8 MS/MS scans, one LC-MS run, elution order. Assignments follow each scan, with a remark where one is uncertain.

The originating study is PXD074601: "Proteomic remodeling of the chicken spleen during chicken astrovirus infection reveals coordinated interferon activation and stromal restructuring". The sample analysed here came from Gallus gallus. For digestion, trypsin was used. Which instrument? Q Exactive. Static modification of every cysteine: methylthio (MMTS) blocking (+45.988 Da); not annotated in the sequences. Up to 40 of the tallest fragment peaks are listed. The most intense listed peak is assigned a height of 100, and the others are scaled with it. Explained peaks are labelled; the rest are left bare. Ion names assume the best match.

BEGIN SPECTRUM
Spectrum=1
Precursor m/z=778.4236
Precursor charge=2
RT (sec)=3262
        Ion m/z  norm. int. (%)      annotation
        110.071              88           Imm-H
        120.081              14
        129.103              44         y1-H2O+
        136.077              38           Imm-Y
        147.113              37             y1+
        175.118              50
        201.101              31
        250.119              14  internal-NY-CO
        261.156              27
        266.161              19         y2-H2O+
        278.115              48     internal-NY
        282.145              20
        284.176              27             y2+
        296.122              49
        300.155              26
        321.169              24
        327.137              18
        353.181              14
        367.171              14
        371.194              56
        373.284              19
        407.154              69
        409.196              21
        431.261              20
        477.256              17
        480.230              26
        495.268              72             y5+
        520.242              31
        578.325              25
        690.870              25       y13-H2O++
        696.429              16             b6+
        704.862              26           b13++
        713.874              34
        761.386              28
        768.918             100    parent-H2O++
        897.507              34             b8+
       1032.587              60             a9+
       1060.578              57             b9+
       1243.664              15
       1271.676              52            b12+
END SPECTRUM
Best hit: RIEAIISNYPGGHK picked at isotope +1 (confidence 0.80)
Measured neutral mass: 1554.833 Da (M+1 peak)

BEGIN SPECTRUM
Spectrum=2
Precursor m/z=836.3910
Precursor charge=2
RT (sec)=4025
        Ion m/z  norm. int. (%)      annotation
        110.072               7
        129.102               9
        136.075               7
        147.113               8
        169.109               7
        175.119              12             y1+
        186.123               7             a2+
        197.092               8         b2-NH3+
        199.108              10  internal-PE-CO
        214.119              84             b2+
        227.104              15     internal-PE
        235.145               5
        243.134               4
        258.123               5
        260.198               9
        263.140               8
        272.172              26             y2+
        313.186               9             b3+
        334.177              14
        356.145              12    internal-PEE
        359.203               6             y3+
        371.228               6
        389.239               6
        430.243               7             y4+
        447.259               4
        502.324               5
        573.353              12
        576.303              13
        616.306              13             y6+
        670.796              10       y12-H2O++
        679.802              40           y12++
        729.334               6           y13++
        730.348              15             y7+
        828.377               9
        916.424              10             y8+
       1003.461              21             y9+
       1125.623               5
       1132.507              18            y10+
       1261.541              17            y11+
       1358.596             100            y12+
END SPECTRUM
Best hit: VNVPEESWNGEASPR picked at isotope +1 (confidence 0.99)
PTMs: none; Chemical formula: C71H107N21O26; Protein's organism: Gallus gallus; Measured neutral mass: 1670.767 Da (M+1 peak); Residues whose order the peaks leave open: V1-N2, G10-E11

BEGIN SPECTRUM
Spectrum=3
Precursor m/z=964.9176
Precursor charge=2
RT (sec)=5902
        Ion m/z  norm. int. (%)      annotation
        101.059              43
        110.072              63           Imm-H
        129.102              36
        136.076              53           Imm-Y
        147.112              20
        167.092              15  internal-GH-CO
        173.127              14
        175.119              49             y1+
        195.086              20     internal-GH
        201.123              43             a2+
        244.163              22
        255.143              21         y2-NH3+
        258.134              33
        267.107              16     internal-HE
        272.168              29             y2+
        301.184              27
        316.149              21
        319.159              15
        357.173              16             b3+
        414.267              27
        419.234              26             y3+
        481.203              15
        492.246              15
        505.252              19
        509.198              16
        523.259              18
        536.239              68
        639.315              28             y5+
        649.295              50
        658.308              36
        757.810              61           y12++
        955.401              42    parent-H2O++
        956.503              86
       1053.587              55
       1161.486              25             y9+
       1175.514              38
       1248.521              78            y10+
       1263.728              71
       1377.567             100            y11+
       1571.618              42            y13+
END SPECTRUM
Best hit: EVQGHESDEFMGYFPR picked at isotope +1 (confidence 0.99)
PTMs: none; Chemical formula: C85H118N22O28S; Protein's organism: Gallus gallus; Measured neutral mass: 1927.821 Da (M+1 peak); Residues whose order the peaks leave open: E1-Q3, D8-M11, G12-Y13

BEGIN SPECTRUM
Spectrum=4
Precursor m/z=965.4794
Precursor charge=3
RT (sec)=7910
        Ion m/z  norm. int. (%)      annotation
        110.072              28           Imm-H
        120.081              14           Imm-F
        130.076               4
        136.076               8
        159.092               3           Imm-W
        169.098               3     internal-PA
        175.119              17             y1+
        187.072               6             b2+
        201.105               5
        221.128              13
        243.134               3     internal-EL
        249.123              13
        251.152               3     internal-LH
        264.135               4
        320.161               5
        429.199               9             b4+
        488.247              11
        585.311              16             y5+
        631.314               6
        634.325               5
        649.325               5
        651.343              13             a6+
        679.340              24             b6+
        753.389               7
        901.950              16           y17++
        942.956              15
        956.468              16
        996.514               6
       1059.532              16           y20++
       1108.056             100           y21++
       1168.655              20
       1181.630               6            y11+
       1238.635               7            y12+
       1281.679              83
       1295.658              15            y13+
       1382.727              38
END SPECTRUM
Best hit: GELELHPPAFPWSHGGPLSALDHSSVR picked at isotope +1 (confidence 0.90)
PTMs: none; Chemical formula: C131H193N37O38; Protein's organism: Gallus gallus; Measured neutral mass: 2893.416 Da (M+1 peak); Residues whose order the peaks leave open: G1-E2, L3-E4, L5-H6, P8-F10, P11-H14, P17-D22, H23-V26

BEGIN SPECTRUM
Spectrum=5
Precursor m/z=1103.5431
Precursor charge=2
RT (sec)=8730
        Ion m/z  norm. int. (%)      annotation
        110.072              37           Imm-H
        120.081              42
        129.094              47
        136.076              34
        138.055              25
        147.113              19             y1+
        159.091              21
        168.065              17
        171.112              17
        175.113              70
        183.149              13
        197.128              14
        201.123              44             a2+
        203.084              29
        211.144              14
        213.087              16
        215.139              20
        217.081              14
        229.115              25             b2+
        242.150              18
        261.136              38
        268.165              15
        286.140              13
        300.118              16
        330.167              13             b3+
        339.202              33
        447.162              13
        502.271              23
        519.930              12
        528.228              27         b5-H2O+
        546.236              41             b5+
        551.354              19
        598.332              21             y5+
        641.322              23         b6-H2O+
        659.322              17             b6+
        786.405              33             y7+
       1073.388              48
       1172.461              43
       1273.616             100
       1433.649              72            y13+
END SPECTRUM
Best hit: DLTDTLIDNMSSLTSHSINK picked at isotope +1 (confidence 0.90)
PTMs: none; Chemical formula: C91H153N25O36S; Measured neutral mass: 2205.072 Da (M+1 peak); Residues whose order the peaks leave open: D1-L2, D4-T5, D8-L13, T14-S15, H16-N19

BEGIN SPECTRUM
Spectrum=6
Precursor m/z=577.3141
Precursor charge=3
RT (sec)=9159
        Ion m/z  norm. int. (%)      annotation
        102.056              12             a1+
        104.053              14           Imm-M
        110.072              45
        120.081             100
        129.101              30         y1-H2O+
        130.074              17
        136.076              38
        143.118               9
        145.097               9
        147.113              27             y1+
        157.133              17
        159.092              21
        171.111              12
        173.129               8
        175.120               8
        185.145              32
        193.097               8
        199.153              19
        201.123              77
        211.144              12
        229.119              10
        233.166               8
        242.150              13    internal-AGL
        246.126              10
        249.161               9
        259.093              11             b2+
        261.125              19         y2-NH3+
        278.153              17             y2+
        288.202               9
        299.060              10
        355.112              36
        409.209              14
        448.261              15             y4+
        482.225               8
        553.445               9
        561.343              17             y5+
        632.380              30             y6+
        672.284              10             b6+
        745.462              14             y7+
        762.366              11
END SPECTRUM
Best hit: EEVDQAAAGLLALGLMK picked at isotope +1 (confidence 0.99)
PTMs: none; Chemical formula: C75H129N19O25S; Protein's organism: Gallus gallus; Measured neutral mass: 1728.920 Da (M+1 peak); Residues whose order the peaks leave open: V3-A6, A7-L10, G14-L15

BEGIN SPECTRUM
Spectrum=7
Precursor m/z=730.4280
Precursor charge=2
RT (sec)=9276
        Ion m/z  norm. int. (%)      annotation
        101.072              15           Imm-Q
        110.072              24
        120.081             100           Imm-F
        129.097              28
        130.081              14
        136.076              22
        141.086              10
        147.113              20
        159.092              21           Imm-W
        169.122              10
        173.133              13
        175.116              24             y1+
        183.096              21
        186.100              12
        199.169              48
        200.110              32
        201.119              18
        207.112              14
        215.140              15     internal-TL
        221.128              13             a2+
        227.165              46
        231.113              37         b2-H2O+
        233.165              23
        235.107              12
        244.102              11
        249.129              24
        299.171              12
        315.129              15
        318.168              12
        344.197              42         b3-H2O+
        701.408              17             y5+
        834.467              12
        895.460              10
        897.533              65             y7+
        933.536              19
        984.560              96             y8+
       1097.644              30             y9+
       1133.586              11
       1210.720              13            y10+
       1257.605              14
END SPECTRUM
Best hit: FTLISPVWLQVR picked at isotope +1 (confidence 0.99)
PTMs: none; Chemical formula: C71H111N17O16; Protein's organism: Gallus gallus; Measured neutral mass: 1458.841 Da (M+1 peak); Residues whose order the peaks leave open: F1-T2, P6-V7, W8-V11

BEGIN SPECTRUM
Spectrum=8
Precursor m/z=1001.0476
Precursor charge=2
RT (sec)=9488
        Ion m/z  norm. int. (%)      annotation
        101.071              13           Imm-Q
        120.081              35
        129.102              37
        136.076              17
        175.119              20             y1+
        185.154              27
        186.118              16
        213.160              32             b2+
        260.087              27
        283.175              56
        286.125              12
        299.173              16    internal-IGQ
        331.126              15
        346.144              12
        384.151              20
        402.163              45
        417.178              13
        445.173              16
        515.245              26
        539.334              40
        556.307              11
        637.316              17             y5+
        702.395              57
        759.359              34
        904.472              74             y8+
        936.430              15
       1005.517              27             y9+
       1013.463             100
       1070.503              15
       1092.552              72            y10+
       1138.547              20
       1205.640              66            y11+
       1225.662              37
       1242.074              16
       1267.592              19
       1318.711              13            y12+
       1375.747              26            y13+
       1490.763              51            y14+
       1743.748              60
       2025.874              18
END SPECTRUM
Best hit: LVIGQN(deam)GILSTPAVSCIIR (confidence 0.90)
PTMs: deamidation on N6; Chemical formula: C87H153N23O26S2; Precursor error: +0.4 ppm; Measured neutral mass: 2000.081 Da; Residues whose order the peaks leave open: L1-V2, I3-Q5, P12-V14, S15-I18